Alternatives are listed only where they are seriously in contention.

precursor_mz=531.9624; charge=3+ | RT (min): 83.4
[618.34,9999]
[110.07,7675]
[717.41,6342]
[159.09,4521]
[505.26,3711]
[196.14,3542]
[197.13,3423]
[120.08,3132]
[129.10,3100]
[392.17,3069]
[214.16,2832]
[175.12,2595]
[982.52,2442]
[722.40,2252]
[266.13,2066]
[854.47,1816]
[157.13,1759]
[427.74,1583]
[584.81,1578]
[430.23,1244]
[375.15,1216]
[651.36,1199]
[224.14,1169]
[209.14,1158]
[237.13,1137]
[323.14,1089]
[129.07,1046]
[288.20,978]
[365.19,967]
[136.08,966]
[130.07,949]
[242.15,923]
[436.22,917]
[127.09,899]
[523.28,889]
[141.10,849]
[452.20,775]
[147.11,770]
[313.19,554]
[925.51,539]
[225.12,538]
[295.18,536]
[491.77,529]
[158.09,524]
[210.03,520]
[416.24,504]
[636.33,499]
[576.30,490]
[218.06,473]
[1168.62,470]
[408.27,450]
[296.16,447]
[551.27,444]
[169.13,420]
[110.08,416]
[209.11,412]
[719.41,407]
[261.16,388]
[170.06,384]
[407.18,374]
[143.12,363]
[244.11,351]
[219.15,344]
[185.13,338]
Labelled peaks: {"y1 +R": 175.12, "y3 +GC[+57.0215]": 392.17, "y4 +I": 505.26, "y5 +L": 618.34, "y6 +V": 717.41, "y7 +H": 854.47, "y7²⁺": 427.74, "y8 +A": 925.51, "y9 +G": 982.52, "y9²⁺": 491.77, "y10 +W": 1168.62, "y10²⁺": 584.81, "b2 +QL": 242.15, "b3 +A": 313.19, "y1-NH3": 158.09, "y3-NH3": 375.15, "y10-NH3²⁺": 576.30, "b2-H2O": 224.14, "b2-NH3": 225.12, "b3-H2O": 295.18, "b3-NH3": 296.16, "b4-H2O": 408.27, "b6-H2O": 651.36, "b7-H2O": 722.40, "b8-H2O²⁺": 430.23, "a2": 214.16, "int GA": 129.07, "int LA-CO": 157.13, "int LA": 185.13, "int AH": 209.11, "int HV-CO": 209.14, "int GC[+57.0215]": 218.06, "int HV": 237.13, "int WG": 244.11, "int GAH": 266.13, "int GAHV": 365.19, "int WGAH": 452.20, "Imm-H": 110.07, "Imm-W": 159.09}
Proposed peptides:
1. QLALWGAHVLIGC[+57.0215]R (99%)
PTMs: carbamidomethylation on C13
Formula: C72H116N22O17S
Monoisotopic mass: 1592.8610 Da
Error: +2.8 ppm
Intensity explained: 73%
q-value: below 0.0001
Precursor neutral mass: 1592.865 Da
Order taken from the database: Q1-L2, G12-C13

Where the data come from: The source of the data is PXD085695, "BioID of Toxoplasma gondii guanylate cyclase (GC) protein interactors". Species of origin: Toxoplasma gondii RH. Recorded for this sample: strain: RH; material: tachyzoites (purified from human foreskin fibroblasts); treatment: biotin 160 µM; time: 18 h; medium: D10 medium on human foreskin fibroblasts; extract: streptavidin pull-down of biotinylated proteins, on-bead trypsin digest. The peptides result from digestion with trypsin. MS used: Q Exactive.